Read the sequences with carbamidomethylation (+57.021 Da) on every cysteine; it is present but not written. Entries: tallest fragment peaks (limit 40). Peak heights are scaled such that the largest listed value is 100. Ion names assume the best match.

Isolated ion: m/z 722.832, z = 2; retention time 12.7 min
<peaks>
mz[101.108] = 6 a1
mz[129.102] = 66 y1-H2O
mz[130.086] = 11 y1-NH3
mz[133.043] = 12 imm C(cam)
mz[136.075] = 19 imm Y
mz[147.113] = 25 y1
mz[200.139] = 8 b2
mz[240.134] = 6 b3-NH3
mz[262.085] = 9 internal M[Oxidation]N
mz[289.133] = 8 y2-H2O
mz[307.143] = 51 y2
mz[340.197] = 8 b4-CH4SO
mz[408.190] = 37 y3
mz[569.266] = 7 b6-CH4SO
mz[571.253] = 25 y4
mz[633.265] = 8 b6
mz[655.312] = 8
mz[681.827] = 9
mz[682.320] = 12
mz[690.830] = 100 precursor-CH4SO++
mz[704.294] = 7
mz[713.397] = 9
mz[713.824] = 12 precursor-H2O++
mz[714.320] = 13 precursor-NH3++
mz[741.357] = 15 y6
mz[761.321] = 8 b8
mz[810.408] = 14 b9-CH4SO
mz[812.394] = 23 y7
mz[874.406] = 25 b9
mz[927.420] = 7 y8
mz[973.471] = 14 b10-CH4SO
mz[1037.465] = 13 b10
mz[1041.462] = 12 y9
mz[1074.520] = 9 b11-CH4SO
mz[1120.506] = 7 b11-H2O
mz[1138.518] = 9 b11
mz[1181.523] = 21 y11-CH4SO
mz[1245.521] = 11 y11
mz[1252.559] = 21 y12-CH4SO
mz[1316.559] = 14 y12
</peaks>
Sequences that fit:
- KAGM[Oxidation]NDAGLYTCK	99%
PTMs: oxidation on M4 | Calculated mass: 1443.6486 Da | Intensity explained: 94% | Bonds covered: 11 of 12 | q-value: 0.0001 | Organism: Homo sapiens

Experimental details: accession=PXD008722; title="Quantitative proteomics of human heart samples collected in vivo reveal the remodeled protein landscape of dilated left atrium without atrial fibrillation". In terms of species, the sample is from Homo sapiens. Experimental condition: material: right atrium biopsy; clinical group: mitral valve regurgitation; fraction: 2. The protein sample was treated with trypsin for digestion. Data were collected with HCD fragmentation on Q Exactive.